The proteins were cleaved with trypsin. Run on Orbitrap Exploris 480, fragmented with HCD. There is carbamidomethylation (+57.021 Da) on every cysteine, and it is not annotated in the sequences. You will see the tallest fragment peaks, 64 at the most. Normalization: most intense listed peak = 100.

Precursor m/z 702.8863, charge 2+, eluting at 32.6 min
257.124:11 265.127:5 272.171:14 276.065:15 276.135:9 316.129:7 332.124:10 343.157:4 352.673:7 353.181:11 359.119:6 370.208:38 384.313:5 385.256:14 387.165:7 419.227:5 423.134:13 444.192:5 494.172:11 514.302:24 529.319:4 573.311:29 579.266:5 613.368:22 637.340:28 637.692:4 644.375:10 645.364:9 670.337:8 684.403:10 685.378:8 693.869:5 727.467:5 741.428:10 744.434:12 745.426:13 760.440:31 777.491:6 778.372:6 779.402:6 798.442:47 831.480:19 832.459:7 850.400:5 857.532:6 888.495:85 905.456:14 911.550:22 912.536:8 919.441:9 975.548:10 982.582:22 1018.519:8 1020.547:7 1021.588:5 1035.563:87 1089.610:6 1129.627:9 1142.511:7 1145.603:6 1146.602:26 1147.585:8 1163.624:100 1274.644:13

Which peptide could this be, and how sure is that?
LQQFGAFVELRP
Conf.: 99%

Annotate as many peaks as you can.
* 257.12 = int(QQ)
* 272.17 = y2+
* 276.14 = int(QF)
* 353.18 = b3-NH3+
* 370.21 = b3+
* 385.26 = y3+
* 514.30 = y4+
* 573.31 = y10-H2O++
* 613.37 = y5+
* 637.34 = y11-H2O++
* 645.36 = b11++
* 693.87 = precursor-H2O++
* 760.44 = y6+
* 831.48 = y7+
* 888.50 = y8+
* 1018.52 = y9-NH3+
* 1035.56 = y9+
* 1145.60 = y10-H2O+
* 1146.60 = y10-NH3+
* 1163.62 = y10+
* 1274.64 = y11-NH3+